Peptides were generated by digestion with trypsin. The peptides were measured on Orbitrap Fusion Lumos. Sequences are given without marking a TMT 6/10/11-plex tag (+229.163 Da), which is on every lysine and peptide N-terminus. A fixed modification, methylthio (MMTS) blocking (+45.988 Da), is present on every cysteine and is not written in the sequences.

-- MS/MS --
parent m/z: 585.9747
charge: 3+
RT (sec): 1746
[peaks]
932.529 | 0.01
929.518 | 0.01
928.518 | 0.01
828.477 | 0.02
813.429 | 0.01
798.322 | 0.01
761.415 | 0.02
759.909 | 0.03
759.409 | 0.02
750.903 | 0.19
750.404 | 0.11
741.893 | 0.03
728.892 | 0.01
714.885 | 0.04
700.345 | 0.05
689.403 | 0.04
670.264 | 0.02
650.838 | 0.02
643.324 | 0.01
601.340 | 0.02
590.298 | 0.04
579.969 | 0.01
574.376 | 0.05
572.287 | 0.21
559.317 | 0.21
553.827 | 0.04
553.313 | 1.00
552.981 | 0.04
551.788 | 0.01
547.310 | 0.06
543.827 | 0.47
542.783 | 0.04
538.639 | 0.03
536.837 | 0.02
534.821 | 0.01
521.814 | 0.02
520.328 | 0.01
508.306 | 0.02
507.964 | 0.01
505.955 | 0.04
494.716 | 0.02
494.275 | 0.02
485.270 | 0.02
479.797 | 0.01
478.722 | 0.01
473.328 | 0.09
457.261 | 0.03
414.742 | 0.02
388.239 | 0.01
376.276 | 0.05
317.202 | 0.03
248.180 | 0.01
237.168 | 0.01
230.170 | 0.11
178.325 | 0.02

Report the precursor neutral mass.
1754.902 Da, the result of (m/z minus 1.00728) times 3.

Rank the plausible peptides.
- SAS[Phospho]DAGIRDTPK (confidence 99%)

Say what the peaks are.
553.313 prec-H3PO4 3+, 543.827 y(8) 2+, 572.287 b(4)-H3PO4, 230.170 tag ion, 473.328 y(2), 700.345 b(6)-H3PO4, 574.376 y(3), 376.276 y(1), 542.783 b(9)-H3PO4 2+, 689.403 y(4), 457.261 b(3)-H3PO4, 317.202 b(1), 670.264 b(4), 601.340 y(9) 2+, 828.477 y(5)-NH3, 508.306 y(7) 2+, 485.270 b(8)-H3PO4 2+, 414.742 y(5)-NH3 2+, 643.324 b(5)-H3PO4, 388.239 b(2), 237.168 y(2) 2+, 579.969 prec-H2O 3+, 813.429 b(7)-H3PO4, 479.797 y(6) 2+, 534.821 y(8)-H2O 2+, 798.322 b(6)

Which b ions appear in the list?
b1, b2, b4 and b6.

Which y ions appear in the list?
y1, y2, y3, y4, y6, y7, y8 and y9.